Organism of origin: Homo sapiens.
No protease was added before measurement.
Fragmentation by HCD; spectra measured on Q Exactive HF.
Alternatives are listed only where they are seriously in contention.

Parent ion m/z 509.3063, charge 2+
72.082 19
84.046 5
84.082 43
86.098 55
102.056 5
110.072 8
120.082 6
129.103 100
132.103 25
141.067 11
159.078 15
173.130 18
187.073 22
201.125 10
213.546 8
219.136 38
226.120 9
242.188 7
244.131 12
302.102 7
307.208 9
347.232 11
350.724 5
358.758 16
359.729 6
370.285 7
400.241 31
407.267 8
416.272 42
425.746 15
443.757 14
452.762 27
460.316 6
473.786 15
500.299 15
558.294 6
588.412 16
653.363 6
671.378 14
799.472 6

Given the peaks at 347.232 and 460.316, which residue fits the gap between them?
Observed 113.084, residue mass 113.084, matched to leucine or isoleucine (L/I).

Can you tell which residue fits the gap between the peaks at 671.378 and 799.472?
The residue matching the gap of 128.094 is lysine (K), residue mass 128.095.

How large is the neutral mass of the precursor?
Result 1016.598 Da; calc: (m/z − 1.00728) × 2.

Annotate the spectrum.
{"y_1": 132.103, "y_2": 219.136, "y_3": 347.232, "y_4": 460.316, "y_5": 588.412, "y_6^2+": 358.758, "y_7^2+": 416.272, "y_8^2+": 473.786, "b_2": 187.073, "b_3": 302.102, "b_5": 558.294, "b_6": 671.378, "b_7": 799.472, "b_7^2+": 400.241, "b_8^2+": 443.757, "y_2-H2O": 201.125, "y_7-H2O^2+": 407.267, "b_6-H2O": 653.363, "a_2": 159.078, "prec-H2O^2+": 500.299, "int. KL": 242.188, "int. DK": 244.131, "int. KKL": 370.285, "imm. K-NH3": 84.082, "imm. L/I": 86.098}

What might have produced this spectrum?
ADDKKLKSI (99%)

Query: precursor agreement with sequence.
theoretical_mz=509.3006; error=+11.2 ppm.

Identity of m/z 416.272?
For m/z 416.272, the assignment is y_7^2+: the last 7 residues (DKKLKSI), charge 2+.

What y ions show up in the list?
y1, y2, y3, y4, y5, y6, y7 and y8.

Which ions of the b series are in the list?
b2, b3, b5, b6, b7 and b8.